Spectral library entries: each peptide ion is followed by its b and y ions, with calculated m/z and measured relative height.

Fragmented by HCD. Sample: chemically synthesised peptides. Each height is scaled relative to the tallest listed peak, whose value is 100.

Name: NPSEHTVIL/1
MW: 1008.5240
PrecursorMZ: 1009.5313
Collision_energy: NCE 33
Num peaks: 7
428.18 26 b4
565.24 63 b5
582.36 41 y5
666.28 95 b6
765.35 100 b7
878.44 66 b8
895.49 15 y8

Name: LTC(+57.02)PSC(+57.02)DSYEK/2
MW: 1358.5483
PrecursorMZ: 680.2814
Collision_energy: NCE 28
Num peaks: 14
147.11 7 y1
215.14 21 b2
276.16 2 y2
375.17 7 b3
439.22 1 y3
493.20 12 y8^2
526.25 7 y4
573.22 84 y9^2
623.74 5 y10^2
641.28 4 y5
801.31 4 y6
985.39 100 y8
1145.42 25 y9
1246.47 3 y10

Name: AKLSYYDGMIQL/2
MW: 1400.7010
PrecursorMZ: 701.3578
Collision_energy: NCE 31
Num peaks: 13
132.10 16 y1
200.14 12 b2
260.16 52 y2
313.22 7 b3
373.24 11 y3
400.26 4 b4
563.32 11 b5
726.38 9 b6
841.41 13 b7
898.43 21 b8
1029.47 100 b9
1142.56 48 b10
1270.61 7 b11

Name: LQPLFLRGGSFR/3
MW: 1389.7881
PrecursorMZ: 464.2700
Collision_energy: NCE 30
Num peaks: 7
175.12 3 y1
242.15 7 b2
470.26 6 y8^2
523.26 2 y5
526.80 5 y9^2
575.33 100 y10^2
639.36 2 y11^2

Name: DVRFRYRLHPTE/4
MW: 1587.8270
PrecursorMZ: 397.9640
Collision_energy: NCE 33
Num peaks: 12
148.06 28 y1
249.11 9 y2
331.85 5 b7^3
337.69 3 b5^2
346.16 5 y3
369.55 3 b8^3
415.23 100 b9^3
447.58 12 b10^3
481.27 7 b11^3
497.27 6 b7^2
553.81 15 b8^2
622.34 10 b9^2

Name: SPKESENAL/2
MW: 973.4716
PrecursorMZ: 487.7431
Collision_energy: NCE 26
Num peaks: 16
132.10 60 y1
185.09 8 b2
203.14 41 y2
313.19 6 b3
317.18 4 y3
329.66 3 b6^2
386.68 86 b7^2
422.20 53 b8^2
442.23 7 b4
444.23 7 y8^2
529.26 8 b5
658.30 34 b6
772.35 100 b7
790.39 6 y7
843.38 91 b8
887.45 1 y8

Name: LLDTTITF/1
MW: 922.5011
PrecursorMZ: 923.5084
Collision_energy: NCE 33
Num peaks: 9
166.09 10 y1
227.18 97 b2
267.13 60 y2
342.20 100 b3
443.25 47 b4
481.27 36 y4
544.30 67 b5
582.31 10 y5
657.38 9 b6